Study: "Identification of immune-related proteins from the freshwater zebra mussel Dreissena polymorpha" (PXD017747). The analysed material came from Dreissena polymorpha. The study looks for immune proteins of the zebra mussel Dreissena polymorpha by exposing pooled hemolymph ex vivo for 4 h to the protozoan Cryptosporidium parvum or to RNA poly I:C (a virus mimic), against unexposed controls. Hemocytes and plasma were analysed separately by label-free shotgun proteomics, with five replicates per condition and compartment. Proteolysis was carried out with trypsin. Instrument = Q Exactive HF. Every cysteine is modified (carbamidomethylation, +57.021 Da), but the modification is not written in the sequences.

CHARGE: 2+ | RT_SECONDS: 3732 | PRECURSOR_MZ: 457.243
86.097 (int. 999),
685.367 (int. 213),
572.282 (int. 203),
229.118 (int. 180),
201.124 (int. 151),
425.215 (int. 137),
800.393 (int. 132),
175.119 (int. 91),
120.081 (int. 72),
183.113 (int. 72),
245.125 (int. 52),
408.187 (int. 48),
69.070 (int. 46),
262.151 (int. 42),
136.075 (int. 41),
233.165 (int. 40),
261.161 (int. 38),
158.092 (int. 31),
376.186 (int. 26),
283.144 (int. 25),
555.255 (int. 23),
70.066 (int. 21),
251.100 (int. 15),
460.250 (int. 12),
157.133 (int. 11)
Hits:
1. IDLFYSR, probability 99%
Formula: C43H64N10O12
Calculated mass: 912.4705 Da
Source protein: NTR domain-containing protein (DPMN_172131, A0A9D4E2J1)
Precursor neutral mass: 912.471 Da
Order not shown by the fragments: none
Ion assignments: 175.12 [y1], 262.15 [y2], 425.22 [y3], 572.28 [y4], 685.37 [y5], 800.39 [y6], 229.12 [b2], 158.09 [y1-NH3], 245.13 [y2-NH3], 408.19 [y3-NH3], 555.26 [y4-NH3], 201.12 [a2], 233.17 [internal-LF-CO], 251.10 [internal-YS], 261.16 [internal-LF], 376.19 [internal-DLF], 86.10 [imm L/I], 120.08 [imm F], 136.08 [imm Y]